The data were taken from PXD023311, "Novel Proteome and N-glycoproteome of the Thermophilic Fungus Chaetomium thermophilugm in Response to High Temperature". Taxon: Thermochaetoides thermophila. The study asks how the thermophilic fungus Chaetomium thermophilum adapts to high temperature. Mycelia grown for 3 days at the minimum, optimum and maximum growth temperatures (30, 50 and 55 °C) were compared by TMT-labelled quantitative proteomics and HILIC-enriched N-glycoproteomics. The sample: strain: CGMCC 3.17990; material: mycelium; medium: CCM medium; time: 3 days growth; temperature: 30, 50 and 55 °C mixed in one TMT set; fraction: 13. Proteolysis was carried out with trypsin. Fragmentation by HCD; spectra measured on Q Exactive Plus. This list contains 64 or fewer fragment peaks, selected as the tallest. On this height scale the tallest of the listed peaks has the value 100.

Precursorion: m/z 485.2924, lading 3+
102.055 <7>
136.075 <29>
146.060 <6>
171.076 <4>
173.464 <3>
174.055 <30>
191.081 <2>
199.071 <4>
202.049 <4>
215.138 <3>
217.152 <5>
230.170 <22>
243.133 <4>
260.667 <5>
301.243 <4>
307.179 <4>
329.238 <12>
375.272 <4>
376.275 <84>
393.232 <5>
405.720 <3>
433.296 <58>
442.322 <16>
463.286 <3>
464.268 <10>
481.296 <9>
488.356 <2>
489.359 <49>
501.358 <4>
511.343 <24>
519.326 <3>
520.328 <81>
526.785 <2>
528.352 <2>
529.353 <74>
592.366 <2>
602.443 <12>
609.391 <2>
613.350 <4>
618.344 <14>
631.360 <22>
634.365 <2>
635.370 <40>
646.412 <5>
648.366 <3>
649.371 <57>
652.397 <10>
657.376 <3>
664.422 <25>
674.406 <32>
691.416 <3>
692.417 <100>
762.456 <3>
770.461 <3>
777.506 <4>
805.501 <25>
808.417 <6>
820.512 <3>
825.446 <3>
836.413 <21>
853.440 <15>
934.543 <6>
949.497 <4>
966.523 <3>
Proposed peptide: [+229.1629]-VLSYIESGK[+229.1629]
Match confidence: near certain
Mods: a TMT 6/10/11-plex tag on the N-terminus and a TMT 6/10/11-plex tag on K9 | Share of listed intensity explained: 70% | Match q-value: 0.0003 | Neutral mass: 1452.855 Da | Stretches of unproven order: none
What each peak is: 102.055 [immonium E] | 136.075 [immonium Y] | 215.138 [internal IE-CO] | 217.152 [y2^2] | 230.170 [cleaved tag] | 243.133 [internal IE] | 260.667 [y3^2] | 301.243 [a1] | 329.238 [b1] | 376.275 [y1] | 433.296 [y2] | 442.322 [b2] | 501.358 [a3] | 511.343 [b3-H2O] | 520.328 [y3] | 529.353 [b3] | 631.360 [y4-H2O] | 649.371 [y4] | 664.422 [a4] | 674.406 [b4-H2O] | 692.417 [b4] | 762.456 [y5] | 777.506 [a5] | 805.501 [b5] | 934.543 [b6]